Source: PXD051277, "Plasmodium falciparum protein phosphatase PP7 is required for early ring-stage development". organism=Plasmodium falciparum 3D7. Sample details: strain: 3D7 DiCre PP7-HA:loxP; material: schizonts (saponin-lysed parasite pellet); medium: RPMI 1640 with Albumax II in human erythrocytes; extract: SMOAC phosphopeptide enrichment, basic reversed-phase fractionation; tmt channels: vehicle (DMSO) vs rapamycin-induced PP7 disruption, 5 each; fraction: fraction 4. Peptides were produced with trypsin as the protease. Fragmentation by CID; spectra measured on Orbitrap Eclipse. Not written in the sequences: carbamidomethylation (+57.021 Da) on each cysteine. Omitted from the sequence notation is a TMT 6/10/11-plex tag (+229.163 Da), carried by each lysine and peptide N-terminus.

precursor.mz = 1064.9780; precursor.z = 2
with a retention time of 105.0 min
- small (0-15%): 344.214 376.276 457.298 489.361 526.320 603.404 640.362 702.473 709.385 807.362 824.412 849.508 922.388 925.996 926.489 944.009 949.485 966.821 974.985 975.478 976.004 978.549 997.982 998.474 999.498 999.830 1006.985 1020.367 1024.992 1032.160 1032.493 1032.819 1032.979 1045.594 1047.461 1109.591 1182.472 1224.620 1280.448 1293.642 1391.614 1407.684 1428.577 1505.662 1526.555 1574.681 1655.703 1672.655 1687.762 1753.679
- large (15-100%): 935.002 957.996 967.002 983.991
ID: NIS[Phospho]NS[Phospho]DMEM[Oxidation]VNLK
ID confidence: near certain, 99%
Competing matches: none found
Modifications: phosphorylation on S3, phosphorylation on S5 and oxidation on M9
Calculated monoisotopic mass: 2127.9389 Da
Precursor error: +1.2 ppm
Backbone bonds with an ion: 12 of 12
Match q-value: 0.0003
Protein match: Protein CINCH (PF3D7_0407800, Q9U0K8)
Stretches of unproven order: none
Annotation:
344.214: b1+
376.276: y1+
457.298: b2+
489.361: y2+
526.320: b3-H3PO4+
603.404: y3+
640.362: b4-H3PO4+
702.473: y4+
807.362: b5-H3PO4+
849.508: y5+
922.388: b6-H3PO4+
978.549: y6+
1020.367: b6+
1032.979: p-CH4SO++
1045.594: y7-CH4SO+
1109.591: y7+
1182.472: b8-H3PO4+
1224.620: y8+
1280.448: b8+
1293.642: y9-H3PO4+
1391.614: y9+
1407.684: y10-H3PO4+
1428.577: b10-H3PO4+
1505.662: y10+
1526.555: b10+
1574.681: y11-H3PO4+
1655.703: b12-H3PO4+
1672.655: y11+
1687.762: y12-H3PO4+
1753.679: b12+